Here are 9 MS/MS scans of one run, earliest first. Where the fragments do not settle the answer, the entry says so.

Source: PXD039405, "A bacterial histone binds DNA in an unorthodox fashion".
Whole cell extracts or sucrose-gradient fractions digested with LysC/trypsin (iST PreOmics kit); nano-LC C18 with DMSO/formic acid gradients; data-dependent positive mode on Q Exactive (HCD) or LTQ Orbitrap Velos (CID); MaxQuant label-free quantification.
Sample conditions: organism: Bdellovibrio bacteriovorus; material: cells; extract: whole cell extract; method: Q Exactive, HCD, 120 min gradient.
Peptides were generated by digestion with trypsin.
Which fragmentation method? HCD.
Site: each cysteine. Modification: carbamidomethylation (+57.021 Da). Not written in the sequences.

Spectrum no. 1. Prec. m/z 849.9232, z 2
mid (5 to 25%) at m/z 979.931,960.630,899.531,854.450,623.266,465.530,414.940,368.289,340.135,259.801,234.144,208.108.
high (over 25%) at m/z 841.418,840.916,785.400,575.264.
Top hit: QPMTVDNKPLPDESK
Chance of being right: 60%
Lower-ranked matches: other (confidence 40%)
Marked peaks:
234.144: y2
575.264: y5
785.400: y7
208.108: b2-18
340.135: b3-17
840.916: parent-18^2
841.418: parent-17^2

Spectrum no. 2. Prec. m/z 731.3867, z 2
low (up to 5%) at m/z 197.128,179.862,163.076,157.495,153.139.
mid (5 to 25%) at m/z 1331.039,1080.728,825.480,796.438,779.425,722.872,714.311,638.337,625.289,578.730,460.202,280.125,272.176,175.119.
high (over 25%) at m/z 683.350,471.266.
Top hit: WIQTHIPDPAQR
Chance of being right: 90%
Theoretical neutral mass: 1460.7524 Da | Explained intensity: 67% | Backbone bonds with an ion: 5 of 11 | Taxon: Bdellovibrio bacteriovorus | Order not shown by the fragments: I2-H5, P7-D8, P9-Q11
Marked peaks:
175.119: y1
471.266: y4
683.350: y6
796.438: y7
638.337: y11^2
779.425: b6
272.176: a2
722.872: parent-17^2

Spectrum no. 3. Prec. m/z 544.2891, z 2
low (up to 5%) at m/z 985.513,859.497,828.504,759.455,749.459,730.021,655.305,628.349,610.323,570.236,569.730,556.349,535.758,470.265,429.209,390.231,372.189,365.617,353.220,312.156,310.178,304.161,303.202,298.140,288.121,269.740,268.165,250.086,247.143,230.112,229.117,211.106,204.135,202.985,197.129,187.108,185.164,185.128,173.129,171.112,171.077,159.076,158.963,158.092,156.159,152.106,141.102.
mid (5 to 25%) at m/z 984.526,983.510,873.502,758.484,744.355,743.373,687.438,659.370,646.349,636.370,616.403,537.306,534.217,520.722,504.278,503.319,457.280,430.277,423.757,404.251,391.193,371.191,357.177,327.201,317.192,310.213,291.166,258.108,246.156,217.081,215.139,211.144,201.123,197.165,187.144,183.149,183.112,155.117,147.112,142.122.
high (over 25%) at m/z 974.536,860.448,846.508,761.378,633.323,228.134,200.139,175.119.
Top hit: NLVQEISER
Chance of being right: 99%
Theoretical neutral mass: 1086.5669 Da | Explained intensity: 51% | Backbone bonds with an ion: 7 of 8 | Taxon: Bdellovibrio bacteriovorus | Order not shown by the fragments: N1-L2
Marked peaks:
175.119: y1
304.161: y2
391.193: y3
504.278: y4
633.323: y5
761.378: y6
860.448: y7
228.134: b2
327.201: b3
158.092: y1-17
743.373: y6-18
744.355: y6-17
372.189: y6-18^2
211.106: b2-17
310.178: b3-17
200.139: a2
173.129: internal IS-28
183.112: internal IS-18
201.123: internal IS
217.081: internal SE
230.112: internal QE-28
258.108: internal QE
357.177: internal VQE
371.191: internal QEI
470.265: internal LVQE
Probably mixed in: ITDAALVSAVK (2+, m/z 544.32): y1 147.112, b2 215.139, y4 404.251, y5 503.319, y6 616.403, y7 687.438, y9 873.502

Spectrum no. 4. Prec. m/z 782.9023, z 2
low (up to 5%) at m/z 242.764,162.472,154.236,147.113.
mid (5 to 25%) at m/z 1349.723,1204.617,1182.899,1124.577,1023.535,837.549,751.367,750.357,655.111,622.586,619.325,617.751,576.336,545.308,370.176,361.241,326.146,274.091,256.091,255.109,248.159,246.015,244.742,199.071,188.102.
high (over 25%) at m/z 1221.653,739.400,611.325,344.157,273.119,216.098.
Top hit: NTGAPTGNLYSQLTK
Chance of being right: 99%
Theoretical neutral mass: 1563.7893 Da | Explained intensity: 80% | Backbone bonds with an ion: 10 of 14 | Taxon: Bdellovibrio bacteriovorus | Order not shown by the fragments: N1-T2, G7-L9, S11-Q12
Marked peaks:
147.113: y1
248.159: y2
361.241: y3
576.336: y5
739.400: y6
1023.535: y9
1124.577: y10
1221.653: y11
611.325: y11^2
1349.723: y13
216.098: b2
273.119: b3
344.157: b4
1204.617: y11-17
199.071: b2-17
255.109: b3-18
256.091: b3-17
326.146: b4-18
188.102: a2

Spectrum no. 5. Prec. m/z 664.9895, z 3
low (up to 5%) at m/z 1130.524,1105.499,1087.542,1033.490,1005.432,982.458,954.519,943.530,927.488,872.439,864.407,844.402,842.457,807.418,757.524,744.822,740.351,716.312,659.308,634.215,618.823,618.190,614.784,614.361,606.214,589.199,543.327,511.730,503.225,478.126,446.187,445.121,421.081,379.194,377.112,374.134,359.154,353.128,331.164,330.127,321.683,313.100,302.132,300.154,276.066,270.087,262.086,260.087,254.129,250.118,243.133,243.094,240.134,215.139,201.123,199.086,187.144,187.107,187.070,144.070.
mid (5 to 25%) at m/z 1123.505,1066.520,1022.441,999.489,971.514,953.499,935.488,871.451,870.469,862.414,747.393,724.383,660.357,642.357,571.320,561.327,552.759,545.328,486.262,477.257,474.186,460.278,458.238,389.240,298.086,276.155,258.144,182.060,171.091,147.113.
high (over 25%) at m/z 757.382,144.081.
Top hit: REATLADLTCDSDGVIEK
Chance of being right: 99%
Theoretical neutral mass: 1991.9470 Da | Explained intensity: 66% | Backbone bonds with an ion: 13 of 17 | Taxon: Bdellovibrio bacteriovorus | Order not shown by the fragments: R1-T4, G14-V15
Marked peaks:
147.113: y1
276.155: y2
389.240: y3
545.328: y5
660.357: y6
747.393: y7
862.414: y8
1022.441: y9
511.730: y9^2
1123.505: y10
458.238: b4
571.320: b5
642.357: b6
321.683: b6^2
757.382: b7
379.194: b7^2
870.469: b8
971.514: b9
486.262: b9^2
258.144: y2-18
844.402: y8-18
1005.432: y9-17
740.351: b7-17
953.499: b9-18
477.257: b9-18^2
614.784: b11-18^2
716.312: b13-17^2
744.822: b14-17^2
543.327: a5
614.361: a6
659.308: parent-17^3
187.070: internal AD
187.144: internal TL-28
215.139: internal TL
243.133: internal IE
260.087: internal SDG
262.086: internal TC
276.066: internal CD
300.154: internal LAD
359.154: internal SDGV
377.112: internal TCD
478.126: internal CDSD

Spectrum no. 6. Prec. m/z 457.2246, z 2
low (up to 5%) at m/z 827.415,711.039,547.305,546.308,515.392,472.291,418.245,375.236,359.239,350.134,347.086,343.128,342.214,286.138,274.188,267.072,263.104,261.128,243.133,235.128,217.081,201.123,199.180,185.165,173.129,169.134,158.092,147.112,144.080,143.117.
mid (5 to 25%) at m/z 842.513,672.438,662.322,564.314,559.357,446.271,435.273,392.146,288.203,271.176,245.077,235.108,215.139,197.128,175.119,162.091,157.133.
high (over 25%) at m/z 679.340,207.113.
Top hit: SFDEFIR
Chance of being right: 99%
Theoretical neutral mass: 912.4341 Da | Explained intensity: 65% | Backbone bonds with an ion: 5 of 6 | Order not shown by the fragments: S1-F2
Marked peaks:
175.119: y1
288.203: y2
435.273: y3
564.314: y4
679.340: y5
235.108: b2
350.134: b3
158.092: y1-17
271.176: y2-17
418.245: y3-17
546.308: y4-18
207.113: a2
217.081: internal DE-28
245.077: internal DE
263.104: internal FD
392.146: internal FDE
Probably mixed in: EIIISALR (2+, m/z 457.79): b2 243.133, y3 359.239, y4 446.271, y5 559.357, y6 672.438

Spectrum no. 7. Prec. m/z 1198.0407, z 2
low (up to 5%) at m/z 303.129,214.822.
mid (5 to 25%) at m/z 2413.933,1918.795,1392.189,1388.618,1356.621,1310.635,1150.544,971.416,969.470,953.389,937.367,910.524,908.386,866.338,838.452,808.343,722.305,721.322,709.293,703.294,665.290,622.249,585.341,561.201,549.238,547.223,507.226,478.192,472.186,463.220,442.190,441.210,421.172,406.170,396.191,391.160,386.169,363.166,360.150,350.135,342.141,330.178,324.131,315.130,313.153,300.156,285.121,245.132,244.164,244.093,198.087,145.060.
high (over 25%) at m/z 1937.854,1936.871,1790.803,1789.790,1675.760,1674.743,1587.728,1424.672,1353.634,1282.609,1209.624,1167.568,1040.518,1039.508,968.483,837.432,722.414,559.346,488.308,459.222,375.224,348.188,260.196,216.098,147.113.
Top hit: VGSSQFDSYAADQAMDYALDLK
Chance of being right: 99%
Theoretical neutral mass: 2394.0686 Da | Explained intensity: 79% | Backbone bonds with an ion: 17 of 21 | Taxon: Bdellovibrio bacteriovorus | Order not shown by the fragments: V1-Q5
Marked peaks:
147.113: y1
260.196: y2
375.224: y3
488.308: y4
559.346: y5
722.414: y6
837.432: y7
968.483: y8
1039.508: y9
1167.568: y10
1282.609: y11
1353.634: y12
1424.672: y13
1587.728: y14
1674.743: y15
1789.790: y16
1936.871: y17
459.222: b5
721.322: b7
808.343: b8
971.416: b9
1150.544: y10-17
313.153: b4-18
441.210: b5-18
442.190: b5-17
703.294: b7-18
953.389: b9-18
145.060: internal GS
198.087: internal SQ-18
216.098: internal SQ
244.093: internal DQ
285.121: internal SSQ-18
300.156: internal ALD
303.129: internal SSQ
315.130: internal ADQ
350.135: internal FDS
360.150: internal GSSQ
363.166: internal SQF
386.169: internal AADQ
391.160: internal QFD
421.172: internal YAAD
463.220: internal DYAL
478.192: internal SQFD
1040.518: y9 isotope
1675.760: y15 isotope
1790.803: y16 isotope

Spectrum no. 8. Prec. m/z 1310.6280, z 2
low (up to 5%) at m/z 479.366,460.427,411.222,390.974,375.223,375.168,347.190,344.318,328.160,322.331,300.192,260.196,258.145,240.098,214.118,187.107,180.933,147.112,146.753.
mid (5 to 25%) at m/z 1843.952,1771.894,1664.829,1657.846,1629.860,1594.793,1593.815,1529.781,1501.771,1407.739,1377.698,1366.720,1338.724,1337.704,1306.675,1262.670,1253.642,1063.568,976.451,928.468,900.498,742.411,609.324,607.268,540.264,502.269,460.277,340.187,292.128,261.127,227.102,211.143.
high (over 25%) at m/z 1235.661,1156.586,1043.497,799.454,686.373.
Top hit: SVEQYMFAAGEATPSIDTIYADIK
Chance of being right: 90%
Theoretical neutral mass: 2619.2414 Da | Explained intensity: 15% | Backbone bonds with an ion: 10 of 23 | Taxon: Bdellovibrio bacteriovorus | Order not shown by the fragments: S1-V2, E3-Y5, M6-A8, G10-E11, A12-T13, P14-I19, Y20-A21
Marked peaks:
147.112: y1
260.196: y2
375.223: y3
609.324: y5
1235.661: y11
1407.739: y13
1593.815: y15
1664.829: y16
187.107: b2
607.268: b5

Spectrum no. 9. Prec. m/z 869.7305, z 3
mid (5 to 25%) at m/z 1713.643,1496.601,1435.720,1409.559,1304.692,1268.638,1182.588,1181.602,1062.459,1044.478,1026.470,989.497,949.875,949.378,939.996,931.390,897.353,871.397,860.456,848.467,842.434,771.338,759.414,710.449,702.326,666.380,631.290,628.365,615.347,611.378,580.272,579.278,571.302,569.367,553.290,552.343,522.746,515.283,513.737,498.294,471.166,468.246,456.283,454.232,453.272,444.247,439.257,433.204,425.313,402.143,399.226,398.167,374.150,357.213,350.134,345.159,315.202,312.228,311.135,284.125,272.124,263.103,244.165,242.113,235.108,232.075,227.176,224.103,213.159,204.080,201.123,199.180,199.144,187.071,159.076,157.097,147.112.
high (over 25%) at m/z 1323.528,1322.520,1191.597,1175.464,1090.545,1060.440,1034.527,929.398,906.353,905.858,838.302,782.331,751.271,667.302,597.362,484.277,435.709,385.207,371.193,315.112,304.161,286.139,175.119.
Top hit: IGDVVLLSPGCSSFDMFDSFEER
Chance of being right: 99%
Theoretical neutral mass: 2606.1669 Da | Explained intensity: 58% | Backbone bonds with an ion: 19 of 22 | Taxon: Bdellovibrio bacteriovorus | Order not shown by the fragments: I1-D3, G10-C11
Marked peaks:
175.119: y1
304.161: y2
433.204: y3
580.272: y4
667.302: y5
782.331: y6
929.398: y7
1060.440: y8
1175.464: y9
1322.520: y10
1409.559: y11
1496.601: y12
1713.643: y14
905.858: y15^2
949.378: y16^2
1062.459: y18^2
286.139: b3
385.207: b4
484.277: b5
597.362: b6
710.449: b7
897.353: y15-17^2
357.213: a4
456.283: a5
569.367: a6
199.144: internal VV
199.180: internal LL-28
201.123: internal LS
213.159: internal VL
224.103: internal SPG-18
227.176: internal LL
235.108: internal SF
242.113: internal SPG
263.103: internal FD
272.124: internal GDV
312.228: internal VVL
315.112: internal PGC
350.134: internal SFD
371.193: internal GDVV
402.143: internal SPGC
425.313: internal VVLL
906.353: y15^2 isotope
949.875: y16^2 isotope
1323.528: y10 isotope